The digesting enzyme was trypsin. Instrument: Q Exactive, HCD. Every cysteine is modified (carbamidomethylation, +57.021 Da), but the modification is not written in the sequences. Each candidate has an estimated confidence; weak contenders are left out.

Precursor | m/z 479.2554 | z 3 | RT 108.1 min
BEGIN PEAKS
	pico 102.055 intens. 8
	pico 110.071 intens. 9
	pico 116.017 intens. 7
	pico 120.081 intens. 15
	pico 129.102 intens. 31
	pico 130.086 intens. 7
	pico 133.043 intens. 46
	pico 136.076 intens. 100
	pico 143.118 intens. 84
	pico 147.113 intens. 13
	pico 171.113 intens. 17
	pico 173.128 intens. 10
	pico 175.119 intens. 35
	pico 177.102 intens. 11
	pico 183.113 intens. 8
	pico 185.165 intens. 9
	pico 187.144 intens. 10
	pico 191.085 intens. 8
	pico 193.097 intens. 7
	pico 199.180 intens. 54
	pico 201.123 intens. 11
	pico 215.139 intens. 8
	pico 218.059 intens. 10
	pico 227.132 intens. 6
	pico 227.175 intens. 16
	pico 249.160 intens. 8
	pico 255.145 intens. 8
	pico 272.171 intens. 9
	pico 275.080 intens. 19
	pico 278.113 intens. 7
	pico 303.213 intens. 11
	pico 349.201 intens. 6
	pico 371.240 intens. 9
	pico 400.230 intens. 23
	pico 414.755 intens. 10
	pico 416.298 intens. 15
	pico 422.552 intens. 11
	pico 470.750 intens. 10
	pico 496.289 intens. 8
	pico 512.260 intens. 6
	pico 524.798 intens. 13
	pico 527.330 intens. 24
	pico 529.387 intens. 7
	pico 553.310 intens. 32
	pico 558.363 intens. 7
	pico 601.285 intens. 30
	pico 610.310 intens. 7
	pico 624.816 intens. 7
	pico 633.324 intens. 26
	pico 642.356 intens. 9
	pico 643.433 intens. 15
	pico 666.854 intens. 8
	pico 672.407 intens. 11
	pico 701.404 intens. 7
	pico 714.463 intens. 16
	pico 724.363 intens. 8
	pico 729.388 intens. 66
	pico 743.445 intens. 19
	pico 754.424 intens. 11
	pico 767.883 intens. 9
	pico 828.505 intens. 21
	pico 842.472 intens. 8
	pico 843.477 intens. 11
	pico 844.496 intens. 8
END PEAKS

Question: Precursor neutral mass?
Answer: Using (m/z − 1.00728) × 3, the mass is 1434.744 Da.

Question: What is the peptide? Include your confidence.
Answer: GLCGGYNANIIKR, probability 0.99

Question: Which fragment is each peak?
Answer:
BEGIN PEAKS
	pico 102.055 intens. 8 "?"
	pico 110.071 intens. 9 "?"
	pico 116.017 intens. 7 "?"
	pico 120.081 intens. 15 "?"
	pico 129.102 intens. 31 "?"
	pico 130.086 intens. 7 "?"
	pico 133.043 intens. 46 "imm C(cam)"
	pico 136.076 intens. 100 "imm Y"
	pico 143.118 intens. 84 "a2"
	pico 147.113 intens. 13 "?"
	pico 171.113 intens. 17 "b2"
	pico 173.128 intens. 10 "?"
	pico 175.119 intens. 35 "y1"
	pico 177.102 intens. 11 "?"
	pico 183.113 intens. 8 "?"
	pico 185.165 intens. 9 "?"
	pico 187.144 intens. 10 "?"
	pico 191.085 intens. 8 "?"
	pico 193.097 intens. 7 "?"
	pico 199.180 intens. 54 "?"
	pico 201.123 intens. 11 "?"
	pico 215.139 intens. 8 "?"
	pico 218.059 intens. 10 "?"
	pico 227.132 intens. 6 "?"
	pico 227.175 intens. 16 "?"
	pico 249.160 intens. 8 "?"
	pico 255.145 intens. 8 "?"
	pico 272.171 intens. 9 "?"
	pico 275.080 intens. 19 "internal-CGG"
	pico 278.113 intens. 7 "internal-GGY"
	pico 303.213 intens. 11 "y2"
	pico 349.201 intens. 6 "?"
	pico 371.240 intens. 9 "?"
	pico 400.230 intens. 23 "?"
	pico 414.755 intens. 10 "y7++"
	pico 416.298 intens. 15 "y3"
	pico 422.552 intens. 11 "y11+++"
	pico 470.750 intens. 10 "?"
	pico 496.289 intens. 8 "y8++"
	pico 512.260 intens. 6 "?"
	pico 524.798 intens. 13 "y9++"
	pico 527.330 intens. 24 "?"
	pico 529.387 intens. 7 "y4"
	pico 553.310 intens. 32 "y10++"
	pico 558.363 intens. 7 "?"
	pico 601.285 intens. 30 "?"
	pico 610.310 intens. 7 "?"
	pico 624.816 intens. 7 "y11-NH3++"
	pico 633.324 intens. 26 "y11++"
	pico 642.356 intens. 9 "?"
	pico 643.433 intens. 15 "?"
	pico 666.854 intens. 8 "?"
	pico 672.407 intens. 11 "?"
	pico 701.404 intens. 7 "?"
	pico 714.463 intens. 16 "y6"
	pico 724.363 intens. 8 "?"
	pico 729.388 intens. 66 "?"
	pico 743.445 intens. 19 "?"
	pico 754.424 intens. 11 "?"
	pico 767.883 intens. 9 "?"
	pico 828.505 intens. 21 "y7"
	pico 842.472 intens. 8 "?"
	pico 843.477 intens. 11 "?"
	pico 844.496 intens. 8 "?"
END PEAKS